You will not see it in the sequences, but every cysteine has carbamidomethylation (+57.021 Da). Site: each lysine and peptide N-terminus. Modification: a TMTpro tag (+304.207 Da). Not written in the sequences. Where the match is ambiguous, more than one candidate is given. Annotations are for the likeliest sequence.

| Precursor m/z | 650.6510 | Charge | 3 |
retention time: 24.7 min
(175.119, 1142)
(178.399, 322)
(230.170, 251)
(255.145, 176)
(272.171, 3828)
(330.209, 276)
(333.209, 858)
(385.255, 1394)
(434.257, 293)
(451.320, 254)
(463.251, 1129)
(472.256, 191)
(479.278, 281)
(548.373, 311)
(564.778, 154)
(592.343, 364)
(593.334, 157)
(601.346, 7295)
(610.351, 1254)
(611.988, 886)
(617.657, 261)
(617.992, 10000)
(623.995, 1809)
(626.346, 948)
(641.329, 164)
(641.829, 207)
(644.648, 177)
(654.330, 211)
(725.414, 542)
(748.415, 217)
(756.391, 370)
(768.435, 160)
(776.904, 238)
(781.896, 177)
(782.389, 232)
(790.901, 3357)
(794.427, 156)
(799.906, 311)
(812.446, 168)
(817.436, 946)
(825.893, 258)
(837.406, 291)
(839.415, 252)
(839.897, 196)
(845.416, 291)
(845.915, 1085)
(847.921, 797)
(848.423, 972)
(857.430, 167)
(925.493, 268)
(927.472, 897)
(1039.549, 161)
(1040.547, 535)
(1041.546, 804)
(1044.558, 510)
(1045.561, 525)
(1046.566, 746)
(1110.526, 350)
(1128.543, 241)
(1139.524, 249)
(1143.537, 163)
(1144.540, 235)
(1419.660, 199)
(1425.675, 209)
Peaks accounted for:
| m/z | ion |
|---|---|
| 175.119 | y1 |
| 272.171 | y2 |
| 479.278 | b2 |
| 626.346 | b3 |
| 725.414 | b4 |
| 812.446 | b5 |
| 927.472 | b6 |
| 1128.543 | b8 |
| 756.391 | b11++ |
| 839.897 | b12++ |
| 255.145 | y2-NH3 |
| 925.493 | y8-H3PO4 |
| 463.251 | y8-H3PO4++ |
| 790.901 | b12-H3PO4++ |
| 617.992 | prec-H3PO4+++ |
| 644.648 | prec-H2O+++ |
Shortlist:
- SSFVSDNSLNRS[+79.9663]PR (0.99)
Modified residues: phosphorylation on S12; Calculated monoisotopic mass: 1948.9329 Da; Matched intensity: 46%; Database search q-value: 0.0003; Protein match: Ankyrin repeat domain-containing protein 12 (ANKRD12, Q6UB98); Location: 1178-1191; Protein's organism: Homo sapiens

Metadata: Sample origin: Homo sapiens. Urea lysis, reduction/alkylation, LysC/trypsin digestion, TMTpro-18plex labelling, Fe-NTA phosphopeptide enrichment (mini-phos), StageTip desalting; nanoLC on Accucore C18 column, Orbitrap Fusion Lumos with FAIMSpro, high-resolution MS2. Enzyme used for proteolysis: trypsin. Spectra were acquired by HCD fragmentation; the instrument was Orbitrap Fusion Lumos.